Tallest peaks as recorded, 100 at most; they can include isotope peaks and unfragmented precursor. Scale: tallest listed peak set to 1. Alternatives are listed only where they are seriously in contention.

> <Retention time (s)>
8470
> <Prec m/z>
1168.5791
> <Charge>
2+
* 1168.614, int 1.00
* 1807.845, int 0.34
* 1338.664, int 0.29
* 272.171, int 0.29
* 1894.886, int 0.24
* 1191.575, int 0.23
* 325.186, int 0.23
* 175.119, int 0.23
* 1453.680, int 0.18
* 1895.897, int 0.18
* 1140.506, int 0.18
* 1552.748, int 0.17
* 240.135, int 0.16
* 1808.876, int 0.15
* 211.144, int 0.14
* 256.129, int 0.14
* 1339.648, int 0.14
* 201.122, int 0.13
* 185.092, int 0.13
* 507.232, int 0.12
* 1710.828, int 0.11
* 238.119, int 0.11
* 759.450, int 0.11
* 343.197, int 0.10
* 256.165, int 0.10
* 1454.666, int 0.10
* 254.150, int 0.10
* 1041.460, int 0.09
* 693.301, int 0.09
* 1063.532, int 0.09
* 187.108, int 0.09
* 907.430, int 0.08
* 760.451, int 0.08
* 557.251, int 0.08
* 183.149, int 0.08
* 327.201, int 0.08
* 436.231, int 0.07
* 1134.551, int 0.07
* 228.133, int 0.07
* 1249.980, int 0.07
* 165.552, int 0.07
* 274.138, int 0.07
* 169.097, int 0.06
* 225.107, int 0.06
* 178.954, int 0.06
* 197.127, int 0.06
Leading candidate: AALSVSPSAVDFGAGVTLGEC[Carbamidomethyl]ATR (0.99)
Elemental formula: C99H162N28O35S
Bond coverage: 15 of 23
Source protein: Cilia- and flagella-associated protein 74 (CFAP74, D4P3R7)
Organism: Chlamydomonas reinhardtii
Stretches of unproven order: A1-L3, S8-A9, G15-V16, T17-L18, G19-E20, C21-T23
Peak labels:
int. SV-H2O	169.10
y(1)	175.12
int. SP	185.09
int. SV	187.11
int. LS	201.12
int. AGV	228.13
int. PSA-H2O	238.12
int. PSA	256.13
b(3)	256.17
int. SVS	274.14
b(4)-H2O	325.19
b(4)	343.20
y(4)	507.23
y(6)	693.30
y(8)	907.43
y(10)	1063.53
y(11)	1134.55
y(12)	1191.58
y(13)	1338.66
y(14)	1453.68
y(15)	1552.75
y(17)	1710.83
y(18)	1807.85
y(19)	1894.89
y(19) 13C	1895.90

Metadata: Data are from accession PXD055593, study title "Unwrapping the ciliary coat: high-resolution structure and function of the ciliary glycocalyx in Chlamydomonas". The sample is from Chlamydomonas reinhardtii. The study characterises the ciliary glycocalyx of Chlamydomonas reinhardtii, whose main component is the mucin-like glycoprotein FMG1B, using cryo-EM, cryo-ET and proteomics, and compares wild type with fmg1b and fmg1a-fmg1b mutants. The runs deposited here are in-source CID LC-MS/MS analyses of isolated cilia from the wild-type strain, used to identify N-glycosites of FMG1B. Sample conditions: strain: M32; genotype: wild type; material: isolated cilia. Enzyme used for proteolysis: trypsin. Recorded with HCD fragmentation (instrument: Q Exactive HF).